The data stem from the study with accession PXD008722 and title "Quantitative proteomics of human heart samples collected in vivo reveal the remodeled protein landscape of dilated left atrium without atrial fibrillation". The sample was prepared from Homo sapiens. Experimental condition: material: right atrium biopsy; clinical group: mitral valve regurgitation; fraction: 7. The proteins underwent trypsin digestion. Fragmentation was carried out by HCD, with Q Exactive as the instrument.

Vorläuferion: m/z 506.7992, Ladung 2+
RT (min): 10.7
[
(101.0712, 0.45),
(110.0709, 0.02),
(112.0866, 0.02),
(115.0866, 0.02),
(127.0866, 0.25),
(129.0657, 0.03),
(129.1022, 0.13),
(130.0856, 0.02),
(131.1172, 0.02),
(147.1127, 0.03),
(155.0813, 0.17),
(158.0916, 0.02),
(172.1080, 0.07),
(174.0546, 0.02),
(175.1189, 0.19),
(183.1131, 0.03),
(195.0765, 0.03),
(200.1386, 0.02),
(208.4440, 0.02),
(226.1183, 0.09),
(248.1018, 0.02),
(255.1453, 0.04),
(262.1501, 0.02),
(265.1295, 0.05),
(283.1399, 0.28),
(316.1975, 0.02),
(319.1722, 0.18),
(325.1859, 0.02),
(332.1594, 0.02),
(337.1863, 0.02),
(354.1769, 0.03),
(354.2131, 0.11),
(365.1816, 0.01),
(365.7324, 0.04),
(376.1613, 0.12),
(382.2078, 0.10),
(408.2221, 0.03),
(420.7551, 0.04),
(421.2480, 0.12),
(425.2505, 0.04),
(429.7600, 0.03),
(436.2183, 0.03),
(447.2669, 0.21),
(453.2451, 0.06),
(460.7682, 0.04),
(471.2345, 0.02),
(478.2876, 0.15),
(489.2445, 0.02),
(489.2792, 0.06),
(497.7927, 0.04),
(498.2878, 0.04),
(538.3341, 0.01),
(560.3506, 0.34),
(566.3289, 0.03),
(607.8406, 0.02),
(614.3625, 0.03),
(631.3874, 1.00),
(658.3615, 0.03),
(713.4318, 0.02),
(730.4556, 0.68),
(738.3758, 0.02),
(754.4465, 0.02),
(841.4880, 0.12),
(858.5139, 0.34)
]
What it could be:
1. GPQVALKGSR 0.99
Modifications: none | Molecular formula: C43H77N15O13 | Explained intensity: 86% | Protein: Neuroblast differentiation-associated protein AHNAK (AHNAK, Q09666) | Position in protein: 531-540 | Taxon: Homo sapiens
Interpreted peaks: 101.0712 -> imm. Q, 112.0866 -> imm. R-NH3, 127.0866 -> a(2), 155.0813 -> b(2), 158.0916 -> y(1)-NH3, 175.1189 -> y(1), 226.1183 -> internal PQ, 255.1453 -> a(3), 262.1501 -> y(2), 265.1295 -> b(3)-H2O, 283.1399 -> b(3), 316.1975 -> y(6)^2, 319.1722 -> y(3), 325.1859 -> internal PQV, 354.2131 -> a(4), 365.1816 -> b(4)-NH3, 365.7324 -> y(7)^2, 382.2078 -> b(4), 420.7551 -> y(8)-H2O^2, 421.2480 -> y(8)-NH3^2, 425.2505 -> a(5), 429.7600 -> y(8)^2, 436.2183 -> b(5)-NH3, 447.2669 -> y(4), 453.2451 -> b(5), 478.2876 -> y(9)^2, 497.7927 -> precursor-H2O^2, 498.2878 -> precursor-NH3^2, 538.3341 -> a(6), 560.3506 -> y(5), 566.3289 -> b(6), 614.3625 -> y(6)-NH3, 631.3874 -> y(6), 713.4318 -> y(7)-NH3, 730.4556 -> y(7), 841.4880 -> y(8)-NH3, 858.5139 -> y(8)